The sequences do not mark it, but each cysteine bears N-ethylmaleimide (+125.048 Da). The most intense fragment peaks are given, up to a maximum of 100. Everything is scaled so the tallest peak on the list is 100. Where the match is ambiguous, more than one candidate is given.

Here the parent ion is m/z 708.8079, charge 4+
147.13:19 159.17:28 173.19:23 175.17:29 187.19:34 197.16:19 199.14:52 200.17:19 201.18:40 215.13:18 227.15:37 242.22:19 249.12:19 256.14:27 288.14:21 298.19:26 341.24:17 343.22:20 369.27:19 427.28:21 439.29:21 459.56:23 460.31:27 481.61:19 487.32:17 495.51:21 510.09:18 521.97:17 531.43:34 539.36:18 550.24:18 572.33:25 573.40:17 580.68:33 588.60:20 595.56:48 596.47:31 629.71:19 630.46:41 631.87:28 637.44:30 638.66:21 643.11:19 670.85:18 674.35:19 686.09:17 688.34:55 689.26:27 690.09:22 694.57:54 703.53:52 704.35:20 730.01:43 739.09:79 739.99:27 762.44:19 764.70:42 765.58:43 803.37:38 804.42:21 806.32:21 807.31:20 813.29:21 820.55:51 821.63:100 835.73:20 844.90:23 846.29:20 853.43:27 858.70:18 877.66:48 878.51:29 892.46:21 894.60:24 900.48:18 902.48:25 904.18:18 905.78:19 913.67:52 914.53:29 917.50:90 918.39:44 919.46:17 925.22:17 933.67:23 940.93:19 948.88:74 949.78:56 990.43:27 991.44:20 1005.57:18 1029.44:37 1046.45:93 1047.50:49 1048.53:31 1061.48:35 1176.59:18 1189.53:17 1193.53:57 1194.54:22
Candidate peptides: {"FPHHDNELAQSEAYFENDCWVR": "99%"}
Monoisotopic mass: 2831.2034 Da; Mass error: -0.3 ppm; Intensity explained: 34%; Backbone bonds with an ion: 13 of 21; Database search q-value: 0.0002; Observed mass: 2831.202 Da; Order taken from the database: F1-E7, S11-E12, W20-V21
Peaks accounted for:
| m/z | ion |
|---|---|
| 175.17 | y1 |
| 460.31 | y3 |
| 688.34 | y4 |
| 803.37 | y5 |
| 917.50 | y6 |
| 1046.45 | y7 |
| 1193.53 | y8 |
| 439.29 | b7²⁺ |
| 990.43 | b8 |
| 1061.48 | b9 |
| 531.43 | b9²⁺ |
| 1189.53 | b10 |
| 595.56 | b10²⁺ |
| 703.53 | b12²⁺ |
| 739.09 | b13²⁺ |
| 820.55 | b14²⁺ |
| 227.15 | b2-H2O |
| 730.01 | b13-H2O²⁺ |
| 159.17 | W immonium |
| 689.26 | y4 13C |
| 804.42 | y5 13C |
| 918.39 | y6 13C |
| 991.44 | b8 13C |
| 1047.50 | y7 13C |
| 1194.54 | y8 13C |

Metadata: Organisms in this study: Homo sapiens and Mus musculus. Experimental condition: extract: in-gel tryptic digest. The proteins underwent trypsin digestion. Instrument and fragmentation method: Orbitrap Fusion Lumos, HCD. The fragment scans are low resolution (about ±0.5 m/z).